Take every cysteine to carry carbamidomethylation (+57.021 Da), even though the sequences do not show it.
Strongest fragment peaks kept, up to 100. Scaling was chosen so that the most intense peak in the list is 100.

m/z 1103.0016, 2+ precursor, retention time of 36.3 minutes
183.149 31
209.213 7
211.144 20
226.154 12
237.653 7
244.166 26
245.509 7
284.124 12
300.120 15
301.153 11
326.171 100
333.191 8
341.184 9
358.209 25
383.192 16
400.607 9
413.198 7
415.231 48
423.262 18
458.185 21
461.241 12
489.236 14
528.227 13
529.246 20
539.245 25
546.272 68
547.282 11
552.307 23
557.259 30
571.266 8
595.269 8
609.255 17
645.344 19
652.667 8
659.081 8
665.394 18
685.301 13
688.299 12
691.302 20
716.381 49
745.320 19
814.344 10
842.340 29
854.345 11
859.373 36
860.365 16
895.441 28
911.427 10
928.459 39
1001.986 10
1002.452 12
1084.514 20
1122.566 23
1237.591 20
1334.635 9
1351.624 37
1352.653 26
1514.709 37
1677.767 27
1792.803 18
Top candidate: SDPLDYYNDNIDDIEYLK
Reliability: confident
Mods: none | Chemical formula: C98H141N21O37 | Theoretical neutral mass: 2203.9797 Da | Cleavages seen: 12 of 17 | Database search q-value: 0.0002
Labelled peaks: 423.262 (y3), 552.307 (y4), 665.394 (y5), 895.441 (y7), 1122.566 (y9), 1237.591 (y10), 1351.624 (y11), 1514.709 (y12), 1677.767 (y13), 1792.803 (y14), 1001.986 (y16^2), 300.120 (b3), 413.198 (b4), 528.227 (b5), 691.302 (b6), 854.345 (b7), 1334.635 (y11-NH3), 326.171 (internal-DPL), 489.236 (internal-PLDY)

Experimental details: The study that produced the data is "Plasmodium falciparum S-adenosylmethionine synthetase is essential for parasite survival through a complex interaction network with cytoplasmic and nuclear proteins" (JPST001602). Conditions of this sample: organism: Plasmodium falciparum; strain: NF54; extract: streptavidin pull-down of biotinylated proteins; method: nanoLC-MS/MS Orbitrap Exploris 480 DDA positive mode. Protease: trypsin. Fragmentation = HCD.